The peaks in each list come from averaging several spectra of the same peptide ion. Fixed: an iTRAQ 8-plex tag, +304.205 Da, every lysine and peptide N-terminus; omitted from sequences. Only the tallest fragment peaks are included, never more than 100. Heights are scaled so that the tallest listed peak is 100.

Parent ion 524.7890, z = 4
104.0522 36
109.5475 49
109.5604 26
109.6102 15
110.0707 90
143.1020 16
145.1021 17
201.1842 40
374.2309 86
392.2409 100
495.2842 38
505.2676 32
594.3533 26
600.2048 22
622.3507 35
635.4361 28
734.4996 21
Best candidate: SMVIDMEDHVLKA
Estimated confidence: 90%
Formula: C77[13C]14H154N22[15N]2O27S2
Calculated monoisotopic mass: 2095.1267 Da
Share of listed intensity explained: 60%
Cleavages seen: 4 of 12
Fragment ions: 104.0522 is immonium M, 110.0707 is immonium H, 392.2409 is b1, 495.2842 is a2, 505.2676 is b2-H2O, 594.3533 is a3, 622.3507 is b3, 635.4361 is y3, 734.4996 is y4

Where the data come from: This one is from Arabidopsis thaliana. The technique used to fragment the peptides was HCD.